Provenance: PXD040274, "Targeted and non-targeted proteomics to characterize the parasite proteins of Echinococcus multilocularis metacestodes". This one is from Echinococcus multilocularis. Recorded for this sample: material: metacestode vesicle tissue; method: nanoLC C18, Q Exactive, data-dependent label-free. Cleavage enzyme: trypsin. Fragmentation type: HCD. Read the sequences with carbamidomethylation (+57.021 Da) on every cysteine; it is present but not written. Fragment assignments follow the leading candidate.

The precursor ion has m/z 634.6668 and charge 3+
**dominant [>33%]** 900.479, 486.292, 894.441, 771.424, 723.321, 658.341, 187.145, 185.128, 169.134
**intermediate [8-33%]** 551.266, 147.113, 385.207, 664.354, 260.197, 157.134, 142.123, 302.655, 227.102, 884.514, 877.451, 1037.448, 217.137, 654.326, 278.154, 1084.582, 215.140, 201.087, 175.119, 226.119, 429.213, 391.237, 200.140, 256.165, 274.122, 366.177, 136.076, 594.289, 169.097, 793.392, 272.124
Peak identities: 147.113 [y1]; 278.154 [y2]; 391.237 [y3]; 551.266 [y4]; 664.354 [y5]; 793.392 [y6]; 894.441 [y7]; 215.140 [b2]; 877.451 [b8-H2O]; 187.145 [a2]
First choice: LTTIHQNSITELCIMK (0.99)
Mods: only the fixed ones | Molecular formula: C81H140N22O26S2 | Calculated monoisotopic mass: 1900.9751 Da | Mass error: +1.8 ppm | Explained intensity: 24% | Bond coverage: 8 of 15 | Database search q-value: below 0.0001 | From protein: Arp2/3 complex 41 kDa subunit (A0A068Y946) | Position in protein: 268-283 | Residues the ladder does not order: L1-T2, T3-I9
Probable second peptide in the scan: IAAEILGDPELK (2+), giving 185.128 [b2]; 256.165 [b3]; 260.197 [y2]; 385.207 [b4]; 486.292 [y4]; 658.341 [y6]; 771.424 [y7]; 884.514 [y8]; 1084.582 [y10]